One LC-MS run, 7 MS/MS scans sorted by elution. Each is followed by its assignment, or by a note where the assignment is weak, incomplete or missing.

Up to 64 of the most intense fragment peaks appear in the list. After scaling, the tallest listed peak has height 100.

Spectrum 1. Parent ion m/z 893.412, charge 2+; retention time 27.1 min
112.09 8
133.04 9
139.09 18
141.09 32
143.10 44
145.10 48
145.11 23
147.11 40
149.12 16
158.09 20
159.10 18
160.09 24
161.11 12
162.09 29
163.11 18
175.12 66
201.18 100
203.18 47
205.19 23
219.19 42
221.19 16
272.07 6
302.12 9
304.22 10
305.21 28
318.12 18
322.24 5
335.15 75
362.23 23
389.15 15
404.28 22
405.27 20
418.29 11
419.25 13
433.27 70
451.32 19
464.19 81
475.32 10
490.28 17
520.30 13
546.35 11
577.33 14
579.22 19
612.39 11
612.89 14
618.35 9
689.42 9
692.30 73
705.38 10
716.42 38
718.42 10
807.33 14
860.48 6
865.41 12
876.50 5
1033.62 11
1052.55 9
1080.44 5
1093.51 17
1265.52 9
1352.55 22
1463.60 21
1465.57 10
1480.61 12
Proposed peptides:
1. (itraq8)-QSGQC(cam)LDIDEC(cam)R at M+1 (99%)
Intensity explained: 40%; Taxon: Homo sapiens; Residues the ladder does not order: none
Annotated peaks:
- imm. R-NH3, 112.09
- imm. C(cam), 133.04
- y1-NH3+, 158.09
- y1+, 175.12
- y2-NH3+, 318.12
- y2+, 335.15
- int C(cam)LD, 389.15
- a1+, 405.27
- b1+, 433.27
- y3+, 464.19
- b2+, 520.30
- b3+, 577.33
- y4+, 579.22
- y5+, 692.30
- b4+, 705.38
- y6+, 807.33
- b5+, 865.41
- y8+, 1080.44
- b7+, 1093.51
- y10+, 1265.52
- y11+, 1352.55

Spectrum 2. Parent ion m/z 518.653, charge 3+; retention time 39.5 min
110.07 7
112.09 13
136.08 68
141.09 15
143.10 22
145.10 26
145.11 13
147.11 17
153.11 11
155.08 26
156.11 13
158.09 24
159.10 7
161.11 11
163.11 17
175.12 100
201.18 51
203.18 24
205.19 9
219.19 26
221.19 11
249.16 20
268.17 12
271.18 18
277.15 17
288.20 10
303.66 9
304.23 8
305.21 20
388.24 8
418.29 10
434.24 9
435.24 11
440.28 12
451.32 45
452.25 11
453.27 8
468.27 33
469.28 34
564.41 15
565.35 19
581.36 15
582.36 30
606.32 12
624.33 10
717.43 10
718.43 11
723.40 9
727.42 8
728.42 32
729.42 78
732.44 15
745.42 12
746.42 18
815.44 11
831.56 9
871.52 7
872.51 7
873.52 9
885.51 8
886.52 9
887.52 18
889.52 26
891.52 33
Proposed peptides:
1. (itraq8)-M(ox)ATVPGLLK(itraq8) (60%)
Annotated peaks:
- y1+, 451.32
- b1+, 452.25
- y2+, 564.41
- b3-H2O+, 606.32
- b3+, 624.33
- b4+, 723.40
- y5+, 831.56

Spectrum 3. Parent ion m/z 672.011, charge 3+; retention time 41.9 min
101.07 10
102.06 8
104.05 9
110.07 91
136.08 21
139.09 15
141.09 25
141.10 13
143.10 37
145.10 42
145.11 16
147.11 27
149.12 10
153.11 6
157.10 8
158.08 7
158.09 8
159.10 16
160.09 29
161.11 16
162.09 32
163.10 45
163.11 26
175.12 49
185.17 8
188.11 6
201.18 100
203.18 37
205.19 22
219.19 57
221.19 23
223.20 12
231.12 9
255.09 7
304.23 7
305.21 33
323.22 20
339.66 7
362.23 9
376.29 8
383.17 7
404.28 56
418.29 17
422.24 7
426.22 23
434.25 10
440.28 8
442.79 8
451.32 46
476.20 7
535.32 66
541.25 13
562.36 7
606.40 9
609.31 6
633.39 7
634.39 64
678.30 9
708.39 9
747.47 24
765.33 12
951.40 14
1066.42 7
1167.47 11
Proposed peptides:
1. (itraq8)-VMVIVTDGESHDNHR at M+1 (99%)
Intensity explained: 39%; Taxon: Homo sapiens; Residues the ladder does not order: G8-E9, N13-H14
Annotated peaks:
- imm. E, 102.06
- imm. M, 104.05
- imm. H, 110.07
- y1-NH3+, 158.09
- y1+, 175.12
- whole tag, 305.21
- y5++, 339.66
- a1+, 376.29
- y6++, 383.17
- b1+, 404.28
- y3+, 426.22
- y8++, 476.20
- b2+, 535.32
- y4+, 541.25
- a3+, 606.40
- b3+, 634.39
- y5+, 678.30
- b4+, 747.47
- y6+, 765.33
- y8+, 951.40
- y9+, 1066.42
- y10+, 1167.47

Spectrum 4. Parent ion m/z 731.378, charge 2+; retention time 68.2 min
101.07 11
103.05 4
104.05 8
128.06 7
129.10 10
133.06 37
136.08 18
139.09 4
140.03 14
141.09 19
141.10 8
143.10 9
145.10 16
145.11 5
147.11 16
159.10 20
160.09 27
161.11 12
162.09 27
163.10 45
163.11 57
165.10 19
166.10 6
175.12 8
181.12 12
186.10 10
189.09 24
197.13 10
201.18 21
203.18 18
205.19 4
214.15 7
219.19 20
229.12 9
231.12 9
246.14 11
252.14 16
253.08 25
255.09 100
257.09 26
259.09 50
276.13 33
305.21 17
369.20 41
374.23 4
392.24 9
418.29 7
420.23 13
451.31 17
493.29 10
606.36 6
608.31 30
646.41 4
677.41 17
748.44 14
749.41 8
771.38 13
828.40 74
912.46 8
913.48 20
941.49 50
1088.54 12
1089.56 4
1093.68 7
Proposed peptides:
1. (itraq8)-STDYGIFQIN (99%)
Intensity explained: 27%; Taxon: Homo sapiens; Residues the ladder does not order: none
Annotated peaks:
- imm. Q, 101.07
- y1+, 133.06
- imm. Y, 136.08
- y2-NH3+, 229.12
- y2+, 246.14
- whole tag, 305.21
- b1+, 392.24
- b2+, 493.29
- b3+, 608.31
- b4+, 771.38
- b5+, 828.40
- a6+, 913.48
- b6+, 941.49
- b7+, 1088.54

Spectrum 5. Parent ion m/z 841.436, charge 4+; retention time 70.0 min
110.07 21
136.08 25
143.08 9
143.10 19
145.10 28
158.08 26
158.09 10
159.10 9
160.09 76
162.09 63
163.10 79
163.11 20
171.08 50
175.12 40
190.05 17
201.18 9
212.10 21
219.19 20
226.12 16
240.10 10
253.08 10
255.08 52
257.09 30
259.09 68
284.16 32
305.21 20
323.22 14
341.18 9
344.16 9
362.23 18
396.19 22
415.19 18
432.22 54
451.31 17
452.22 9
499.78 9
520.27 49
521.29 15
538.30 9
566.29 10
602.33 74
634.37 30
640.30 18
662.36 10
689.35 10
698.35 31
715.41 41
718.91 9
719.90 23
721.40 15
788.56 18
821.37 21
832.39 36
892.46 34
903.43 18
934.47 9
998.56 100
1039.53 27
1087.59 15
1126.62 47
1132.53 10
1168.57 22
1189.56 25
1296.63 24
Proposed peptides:
1. (itraq8)-SELSGNFEQVIVGMMTPTVLYDVQELR at M+3 (90%)
Intensity explained: 14%; Taxon: Homo sapiens; Residues the ladder does not order: S1-E2, G5-N6, V10-L26
Annotated peaks:
- imm. Y, 136.08
- y1-NH3+, 158.09
- y1+, 175.12
- b2+, 521.29
- b3+, 634.37
- b4+, 721.40
- b6+, 892.46
- b7+, 1039.53
- b8+, 1168.57
- b9+, 1296.63

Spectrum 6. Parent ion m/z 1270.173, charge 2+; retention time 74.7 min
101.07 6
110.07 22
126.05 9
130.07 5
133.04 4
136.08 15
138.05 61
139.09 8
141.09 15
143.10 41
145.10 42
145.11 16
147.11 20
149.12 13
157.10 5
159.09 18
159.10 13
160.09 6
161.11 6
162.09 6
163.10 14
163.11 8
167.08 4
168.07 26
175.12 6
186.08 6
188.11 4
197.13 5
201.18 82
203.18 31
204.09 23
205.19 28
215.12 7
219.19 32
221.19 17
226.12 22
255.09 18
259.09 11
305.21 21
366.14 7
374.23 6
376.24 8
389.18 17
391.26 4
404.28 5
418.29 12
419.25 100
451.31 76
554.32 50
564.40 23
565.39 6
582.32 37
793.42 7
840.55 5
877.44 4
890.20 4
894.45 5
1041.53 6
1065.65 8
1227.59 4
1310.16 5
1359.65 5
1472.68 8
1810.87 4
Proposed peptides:
1. (itraq8)-NYPNTFWMNPQYLIK(itraq8) at M+2 (98%)
Intensity explained: 37%; Taxon: Homo sapiens; Residues the ladder does not order: P3-N4, M8-N9, P10-Q11, Y12-L13
Annotated peaks:
- imm. Q, 101.07
- imm. Y, 136.08
- imm. W, 159.09
- whole tag, 305.21
- int PQY, 389.18
- a1+, 391.26
- b1+, 419.25
- y1+, 451.31
- a2+, 554.32
- y2+, 564.40
- b2+, 582.32
- b4+, 793.42
- y4+, 840.55
- b5-NH3+, 877.44
- b5+, 894.45
- b6+, 1041.53
- y6+, 1065.65
- b7+, 1227.59
- b9+, 1472.68

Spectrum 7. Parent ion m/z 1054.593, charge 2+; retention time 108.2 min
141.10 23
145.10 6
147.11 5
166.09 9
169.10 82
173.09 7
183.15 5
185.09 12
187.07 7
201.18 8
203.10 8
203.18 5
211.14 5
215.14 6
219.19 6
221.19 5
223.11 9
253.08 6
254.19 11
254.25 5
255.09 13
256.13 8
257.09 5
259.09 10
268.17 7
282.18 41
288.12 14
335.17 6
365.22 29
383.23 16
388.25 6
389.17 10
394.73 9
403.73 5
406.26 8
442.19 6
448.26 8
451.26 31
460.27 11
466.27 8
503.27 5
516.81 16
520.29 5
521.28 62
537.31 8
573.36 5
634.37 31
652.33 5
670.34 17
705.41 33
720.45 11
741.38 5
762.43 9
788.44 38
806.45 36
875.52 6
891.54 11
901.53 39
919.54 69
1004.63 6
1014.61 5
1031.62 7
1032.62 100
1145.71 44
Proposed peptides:
1. (itraq8)-TDIATLLIPAITTADAGF (99%)
Intensity explained: 71%; Taxon: Homo sapiens; Residues the ladder does not order: P9-A16
Annotated peaks:
- int PA-CO, 141.10
- int AT-CO, 145.10
- y1+, 166.09
- int PA, 169.10
- int AT, 173.09
- int IP-CO, 183.15
- int TT-H2O, 185.09
- int AD, 187.07
- int TT, 203.10
- int IP, 211.14
- int TL, 215.14
- y2+, 223.11
- int IPA, 282.18
- int TAD, 288.12
- int PAIT, 383.23
- int TTAD, 389.17
- b1+, 406.26
- b2-H2O+, 503.27
- b2+, 521.28
- b3+, 634.37
- b4+, 705.41
- b5-H2O+, 788.44
- b5+, 806.45
- a6+, 891.54
- b6-H2O+, 901.53
- b6+, 919.54
- a7+, 1004.63
- b7-H2O+, 1014.61
- b7+, 1032.62
- b8+, 1145.71

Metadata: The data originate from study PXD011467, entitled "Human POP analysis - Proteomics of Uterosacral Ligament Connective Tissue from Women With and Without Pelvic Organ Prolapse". Taxon: Homo sapiens. Tissue ground in liquid nitrogen, extracted in SDS/DTT/Tris buffer at 95 °C with sonication, tryptic digestion, iTRAQ labelling, LC-MS/MS on a Q Exactive. Conditions of this sample: material: uterosacral ligament connective tissue. Digestion enzyme: trypsin. Which instrument? Q Exactive.